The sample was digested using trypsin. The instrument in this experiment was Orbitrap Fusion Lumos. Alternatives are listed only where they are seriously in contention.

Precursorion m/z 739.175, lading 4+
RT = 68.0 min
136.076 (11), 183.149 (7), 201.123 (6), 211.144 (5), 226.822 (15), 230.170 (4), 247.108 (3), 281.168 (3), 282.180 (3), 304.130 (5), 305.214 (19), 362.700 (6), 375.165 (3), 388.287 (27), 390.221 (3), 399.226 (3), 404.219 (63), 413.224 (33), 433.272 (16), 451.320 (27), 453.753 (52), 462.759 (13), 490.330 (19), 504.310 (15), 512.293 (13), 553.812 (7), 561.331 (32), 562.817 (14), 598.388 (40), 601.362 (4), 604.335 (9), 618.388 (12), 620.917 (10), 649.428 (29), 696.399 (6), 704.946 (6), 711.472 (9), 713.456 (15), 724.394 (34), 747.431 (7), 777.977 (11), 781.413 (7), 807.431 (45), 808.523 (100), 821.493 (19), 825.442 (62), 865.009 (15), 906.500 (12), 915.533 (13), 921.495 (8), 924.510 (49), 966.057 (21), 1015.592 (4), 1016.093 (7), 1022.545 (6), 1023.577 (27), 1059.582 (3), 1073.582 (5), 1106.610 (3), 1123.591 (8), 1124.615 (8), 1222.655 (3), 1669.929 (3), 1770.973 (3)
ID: (+304.21)-QAGYTVVTTSSEQGK(+304.21)PLFK(+304.21) [99%]
Modified residues: a TMTpro tag on the N-terminus, a TMTpro tag on K15 and a TMTpro tag on K19
Chemical formula: C115[13C]21H220N26[15N]6O39
Intensity explained: 69%
Bonds covered: 18 of 18
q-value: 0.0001
Observed mass: 2952.671 Da
Order not fixed by the main ion series: none
Assigned peaks:
136.076 (11) = imm(Y), 183.149 (7) = internal-PL-CO, 201.123 (6) = internal-TV, 211.144 (5) = internal-PL, 226.822 (15) = unknown, 230.170 (4) = unknown, 247.108 (3) = unknown, 281.168 (3) = unknown, 282.180 (3) = unknown, 304.130 (5) = unknown, 305.214 (19) = cleaved tag, 362.700 (6) = unknown, 375.165 (3) = unknown, 388.287 (27) = unknown, 390.221 (3) = unknown, 399.226 (3) = unknown, 404.219 (63) = unknown, 413.224 (33) = unknown, 433.272 (16) = b1, 451.320 (27) = y1, 453.753 (52) = unknown, 462.759 (13) = unknown, 490.330 (19) = internal-GK(+304.21), 504.310 (15) = b2, 512.293 (13) = unknown, 553.812 (7) = unknown, 561.331 (32) = b3, 562.817 (14) = unknown, 598.388 (40) = y2, 601.362 (4) = unknown, 604.335 (9) = unknown, 618.388 (12) = internal-QGK(+304.21), 620.917 (10) = y5 2+, 649.428 (29) = y6 2+, 696.399 (6) = a4, 704.946 (6) = y7-NH3 2+, 711.472 (9) = y3, 713.456 (15) = y7 2+, 724.394 (34) = b4, 747.431 (7) = internal-EQGK(+304.21), 777.977 (11) = y8 2+, 781.413 (7) = unknown, 807.431 (45) = b5-H2O, 808.523 (100) = y4, 821.493 (19) = y9 2+, 825.442 (62) = b5, 865.009 (15) = y10 2+, 906.500 (12) = b6-H2O, 915.533 (13) = y11 2+, 921.495 (8) = unknown, 924.510 (49) = b6, 966.057 (21) = y12 2+, 1015.592 (4) = y13 2+, 1016.093 (7) = y13 2+ M+1, 1022.545 (6) = unknown, 1023.577 (27) = b7, 1059.582 (3) = unknown, 1073.582 (5) = b15 2+, 1106.610 (3) = b8-H2O, 1123.591 (8) = unknown, 1124.615 (8) = unknown, 1222.655 (3) = unknown, 1669.929 (3) = unknown, 1770.973 (3) = unknown